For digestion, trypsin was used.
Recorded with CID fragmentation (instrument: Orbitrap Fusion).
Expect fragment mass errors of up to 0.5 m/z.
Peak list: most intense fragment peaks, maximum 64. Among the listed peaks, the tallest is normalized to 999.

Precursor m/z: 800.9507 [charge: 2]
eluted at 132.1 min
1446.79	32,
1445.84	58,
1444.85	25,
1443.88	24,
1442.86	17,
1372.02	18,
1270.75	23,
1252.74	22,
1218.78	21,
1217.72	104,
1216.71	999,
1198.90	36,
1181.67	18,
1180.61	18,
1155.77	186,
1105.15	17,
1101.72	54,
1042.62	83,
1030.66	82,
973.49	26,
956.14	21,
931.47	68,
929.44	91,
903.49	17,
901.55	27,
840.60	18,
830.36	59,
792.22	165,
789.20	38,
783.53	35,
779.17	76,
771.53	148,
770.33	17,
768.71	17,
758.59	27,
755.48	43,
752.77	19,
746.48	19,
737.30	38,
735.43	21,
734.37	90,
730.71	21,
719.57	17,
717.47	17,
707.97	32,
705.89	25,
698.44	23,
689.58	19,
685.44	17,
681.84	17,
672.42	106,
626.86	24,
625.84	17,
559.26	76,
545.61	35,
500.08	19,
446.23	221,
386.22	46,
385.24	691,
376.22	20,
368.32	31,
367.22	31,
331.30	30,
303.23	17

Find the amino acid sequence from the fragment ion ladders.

The precursor ion (m/z 800.9507, charge 2+) has a neutral mass of 1599.887 Da.

Series: y; read from: C-terminus; start: water plus a proton (19.018):
y(n) 385.24: +366.22 = a gap, left open
y(n) 830.36: +445.12 = a gap, left open
y(n) 929.44: +99.08 = V
y(n) 1042.62: +113.18 = L/I
y(n) 1155.77: +113.15 = L/I
y(n) 1270.75: +114.98 = D
The last y ion falls 330.14 short of MH+, which corresponds to T with the terminal +229.16

b series, reading in from the N-terminus, initial value a proton (1.007):
b1 331.30: +330.29 = T with the terminal +229.16
b2 446.23: +114.93 = D
b3 559.26: +113.03 = L/I
b4 672.42: +113.16 = L/I
b5 771.53: +99.11 = V
b6 931.47: +159.94 = C(+57.02)
b7 1030.66: +99.19 = V
b8 1101.72: +71.06 = A
b9 1216.71: +114.99 = D
MH+ minus water minus the last b ion: 366.17 = a gap, left open

Putting the steps together: [TMT6plex]-TDLLVC[Carbamidomethyl]VAD[366.22]. This is not a full sequence. L is written for L/I.

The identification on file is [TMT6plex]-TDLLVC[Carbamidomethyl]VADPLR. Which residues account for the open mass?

- PLR: calculated 366.238, observed 366.22
Its calculated mass is 1599.886 Da, and the precursor gives 1599.887.

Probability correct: 99%
Marked peaks:
y3 385.24
y7 830.36
y8 929.44
y9 1042.62
y10 1155.77
y11 1270.75
b1 331.30
b2 446.23
b3 559.26
b4 672.42
b5 771.53
b6 931.47
b7 1030.66
b8 1101.72
b9 1216.71
y3-H2O 367.22
y3-NH3 368.32
y11-H2O 1252.74
y11-H2O²⁺ 626.86
a1 303.23
precursor-H2O²⁺ 792.22
y3 iso1 386.22
b9 iso1 1217.72